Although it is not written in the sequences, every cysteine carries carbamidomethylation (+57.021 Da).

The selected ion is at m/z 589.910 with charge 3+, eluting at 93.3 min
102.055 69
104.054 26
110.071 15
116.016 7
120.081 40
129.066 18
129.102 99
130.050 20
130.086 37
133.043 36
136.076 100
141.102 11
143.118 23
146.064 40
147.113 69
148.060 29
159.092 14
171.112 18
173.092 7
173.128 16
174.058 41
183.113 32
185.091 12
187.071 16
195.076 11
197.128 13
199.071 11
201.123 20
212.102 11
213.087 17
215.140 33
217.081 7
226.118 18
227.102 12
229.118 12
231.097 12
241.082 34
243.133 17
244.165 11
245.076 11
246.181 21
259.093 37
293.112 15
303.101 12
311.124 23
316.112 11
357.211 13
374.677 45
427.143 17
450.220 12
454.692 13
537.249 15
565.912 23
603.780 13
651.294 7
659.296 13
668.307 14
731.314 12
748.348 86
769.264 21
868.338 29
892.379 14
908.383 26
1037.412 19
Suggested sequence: (+42.01)-MEEEGLECPNSSSEK, 99%
Molecular formula: C69H110N18O32S2
Calculated monoisotopic mass: 1766.6975 Da
Source protein: Putative pre-mRNA-splicing factor ATP-dependent RNA helicase DHX32 (DHX32, Q7L7V1)
Position in protein: 1-15
Species: Homo sapiens
Neutral mass: 1766.708 Da
Stretches of unproven order: E3-L6, S12-E14
Peak assignments:
102.055 → immonium E
104.054 → immonium M
129.102 → y1-H2O
130.086 → y1-NH3
133.043 → immonium C(cam)
146.064 → a1
147.113 → y1
173.092 → y3-H2O++
174.058 → b1
303.101 → b2
316.112 → internal EEG
374.677 → y7++
450.220 → y4
454.692 → y8++
537.249 → y5
651.294 → y6
731.314 → y7-NH3
748.348 → y7
908.383 → y8
1037.412 → y9

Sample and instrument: organism=Homo sapiens. Recorded for this sample: material: colorectal tissue, microdissected cells (FFPE); clinical group: adenoma. Proteins were subjected to digestion with trypsin. MS2 fragmentation method: HCD.